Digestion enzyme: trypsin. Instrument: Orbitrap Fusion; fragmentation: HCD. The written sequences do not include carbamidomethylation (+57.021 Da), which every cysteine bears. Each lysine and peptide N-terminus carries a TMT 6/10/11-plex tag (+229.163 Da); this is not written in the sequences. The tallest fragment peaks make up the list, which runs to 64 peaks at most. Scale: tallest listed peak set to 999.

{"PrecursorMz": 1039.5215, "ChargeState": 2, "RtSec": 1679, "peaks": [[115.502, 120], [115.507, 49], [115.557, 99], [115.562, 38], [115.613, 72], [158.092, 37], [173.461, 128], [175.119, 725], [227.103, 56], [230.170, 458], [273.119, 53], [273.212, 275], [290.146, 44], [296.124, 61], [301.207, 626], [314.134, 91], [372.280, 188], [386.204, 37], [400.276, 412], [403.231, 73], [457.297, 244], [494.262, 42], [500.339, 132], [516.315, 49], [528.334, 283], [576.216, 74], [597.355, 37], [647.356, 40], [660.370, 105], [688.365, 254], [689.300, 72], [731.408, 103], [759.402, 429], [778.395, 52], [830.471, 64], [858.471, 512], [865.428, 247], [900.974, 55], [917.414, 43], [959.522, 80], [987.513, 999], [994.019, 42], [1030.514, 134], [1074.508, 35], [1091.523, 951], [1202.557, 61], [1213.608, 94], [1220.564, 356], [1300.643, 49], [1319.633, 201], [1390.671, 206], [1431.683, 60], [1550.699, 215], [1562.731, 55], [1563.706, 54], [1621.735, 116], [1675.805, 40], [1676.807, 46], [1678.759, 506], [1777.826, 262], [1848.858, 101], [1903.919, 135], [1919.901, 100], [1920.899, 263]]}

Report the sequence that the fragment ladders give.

In neutral form, the 2+ precursor at m/z 1039.5215 has a mass of 2077.028 Da.

Here is the y series, read from the C-terminus and starting from water plus a proton (19.018):
y1 175.119: +156.101 = R
y2 290.146: +115.027 = D
y3 403.231: +113.085 = L/I
y4 516.315: +113.084 = L/I
y5 647.356: +131.041 = M
y6 778.395: +131.039 = M
y7 865.428: +87.033 = S
y9 1091.523: +226.095 = a mass that would fit E + P
y10 1220.564: +129.041 = E
y11 1319.633: +99.069 = V
y12 1390.671: +71.038 = A
y13 1550.699: +160.028 = C(+57.02)
y14 1621.735: +71.036 = A
y15 1678.759: +57.024 = G
y16 1777.826: +99.067 = V
Final y -> MH+: 300.21 = A with the terminal +229.16

b series | from N-terminus | start H+ (1.007):
b1 301.207: +300.200 = A with the terminal +229.16
b2 400.276: +99.069 = V
b3 457.297: +57.021 = G
b4 528.334: +71.037 = A
b5 688.365: +160.031 = C(+57.02)
b6 759.402: +71.037 = A
b7 858.471: +99.069 = V
b8 987.513: +129.042 = E
b10 1213.608: +226.095 = a mass that would fit E + P
b11 1300.643: +87.035 = S
b12 1431.683: +131.040 = M
b13 1562.731: +131.048 = M
b14 1675.805: +113.074 = L/I
b16 1903.919: +228.114 = a mass that would fit D + L/I, or E + V
From the last b ion to the whole peptide (MH+ - H2O): 156.11 = R

The steps fix AVGACAVE[226.095 Da]SMMLLDR, where a mass stands for residues that they leave open. Read L as L or I.

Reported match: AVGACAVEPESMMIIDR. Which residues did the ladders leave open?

The gap of 226.095 is PE, calculated 226.095.
Total: 2077.021 Da calculated, 2077.028 Da from the precursor.

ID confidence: 0.99
Fragment assignments: b8 (987.51) | y9 (1091.52) | y1 (175.12) | b1 (301.21) | b7 (858.47) | y15 (1678.76) | cleaved tag (230.17) | b6 (759.40) | b2 (400.28) | y10 (1220.56) | b4 (528.33) | a1 (273.21) | y16 (1777.83) | b5 (688.37) | y7 (865.43) | b3 (457.30) | y13 (1550.70) | y12 (1390.67) | y11 (1319.63) | a2 (372.28) | b16 (1903.92) | p-H2O^2+ (1030.51) | a4 (500.34) | y14 (1621.74) | a5 (660.37) | a6 (731.41) | b10 (1213.61) | internal PES (314.13) | a8 (959.52) | internal PESMM (576.22) | y3 (403.23) | internal PESMMI (689.30) | a7 (830.47) | y10-H2O (1202.56) | internal PES-H2O (296.12) | b12 (1431.68) | internal EP (227.10) | b13 (1562.73) | y2-NH3 (273.12) | y6 (778.40) | b11 (1300.64) | y4 (516.32) | b14 iso1 (1676.81) | y2 (290.15) | y5 (647.36) | b14 (1675.81) | y1-NH3 (158.09) | y3-NH3 (386.20)